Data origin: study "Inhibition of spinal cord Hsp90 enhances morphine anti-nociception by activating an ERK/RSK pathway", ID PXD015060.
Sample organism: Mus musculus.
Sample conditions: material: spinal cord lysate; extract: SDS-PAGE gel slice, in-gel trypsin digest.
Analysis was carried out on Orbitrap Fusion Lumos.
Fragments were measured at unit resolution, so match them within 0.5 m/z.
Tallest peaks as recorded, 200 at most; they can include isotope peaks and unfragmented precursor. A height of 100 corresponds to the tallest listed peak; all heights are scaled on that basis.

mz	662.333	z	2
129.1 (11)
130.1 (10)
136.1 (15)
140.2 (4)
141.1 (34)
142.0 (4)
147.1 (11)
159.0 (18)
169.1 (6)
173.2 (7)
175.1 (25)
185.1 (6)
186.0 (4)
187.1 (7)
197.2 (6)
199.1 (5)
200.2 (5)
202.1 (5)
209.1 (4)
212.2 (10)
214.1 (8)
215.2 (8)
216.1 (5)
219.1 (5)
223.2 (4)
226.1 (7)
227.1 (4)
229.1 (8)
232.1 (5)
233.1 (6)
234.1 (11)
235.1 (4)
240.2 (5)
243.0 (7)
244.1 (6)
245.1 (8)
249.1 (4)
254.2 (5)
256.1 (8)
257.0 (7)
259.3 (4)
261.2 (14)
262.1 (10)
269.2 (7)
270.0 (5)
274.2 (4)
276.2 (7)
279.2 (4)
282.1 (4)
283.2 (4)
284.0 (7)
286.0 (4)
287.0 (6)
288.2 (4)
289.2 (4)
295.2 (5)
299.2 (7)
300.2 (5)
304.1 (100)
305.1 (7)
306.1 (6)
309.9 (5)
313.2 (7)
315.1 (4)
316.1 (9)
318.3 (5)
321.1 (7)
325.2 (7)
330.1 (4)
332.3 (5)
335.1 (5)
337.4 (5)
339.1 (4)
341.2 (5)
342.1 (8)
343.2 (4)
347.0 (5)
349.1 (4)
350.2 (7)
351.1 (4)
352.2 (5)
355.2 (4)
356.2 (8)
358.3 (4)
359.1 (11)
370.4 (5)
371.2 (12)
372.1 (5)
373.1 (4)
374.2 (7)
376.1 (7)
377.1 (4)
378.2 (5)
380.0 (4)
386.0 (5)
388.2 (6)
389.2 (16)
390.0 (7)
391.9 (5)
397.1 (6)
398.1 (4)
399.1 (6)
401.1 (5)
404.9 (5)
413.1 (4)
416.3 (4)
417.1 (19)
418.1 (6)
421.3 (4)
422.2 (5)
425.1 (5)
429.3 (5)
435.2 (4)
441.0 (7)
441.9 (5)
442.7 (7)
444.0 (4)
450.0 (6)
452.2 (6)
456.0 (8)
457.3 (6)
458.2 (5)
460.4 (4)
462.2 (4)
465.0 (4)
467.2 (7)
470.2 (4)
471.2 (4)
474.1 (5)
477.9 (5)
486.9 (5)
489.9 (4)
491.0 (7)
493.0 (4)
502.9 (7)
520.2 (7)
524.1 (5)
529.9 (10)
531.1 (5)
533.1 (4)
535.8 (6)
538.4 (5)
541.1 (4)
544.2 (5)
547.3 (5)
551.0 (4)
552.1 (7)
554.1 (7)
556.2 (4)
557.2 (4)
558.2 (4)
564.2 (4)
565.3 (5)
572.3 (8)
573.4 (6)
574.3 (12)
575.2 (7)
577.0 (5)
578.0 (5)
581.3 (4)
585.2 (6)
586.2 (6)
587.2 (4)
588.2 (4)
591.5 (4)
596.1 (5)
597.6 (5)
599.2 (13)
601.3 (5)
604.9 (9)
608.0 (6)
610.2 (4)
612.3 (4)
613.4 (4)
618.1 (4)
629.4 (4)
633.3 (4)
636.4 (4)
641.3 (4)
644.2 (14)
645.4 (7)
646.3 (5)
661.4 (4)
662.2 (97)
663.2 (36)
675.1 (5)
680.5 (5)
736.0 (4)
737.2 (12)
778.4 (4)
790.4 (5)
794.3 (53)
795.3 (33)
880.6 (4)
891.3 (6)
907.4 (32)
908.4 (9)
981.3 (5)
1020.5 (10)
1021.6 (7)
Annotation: 175.1 y1+, 304.1 y2+, 417.1 y3+, 356.2 b3+, 794.3 b6+, 907.4 b7+, 1020.5 b8+, 418.1 y3+ iso1, 795.3 b6+ iso1, 908.4 b7+ iso1, 1021.6 b8+ iso1
Peptide candidates: {"[Acetyl]-AEIT[Phospho]EKLLER": "95%"}
Mods: acetylation on the N-terminus and phosphorylation on T4
Molecular formula: C54H95N14O22P
Stretches of unproven order: A1-I3, T4-K6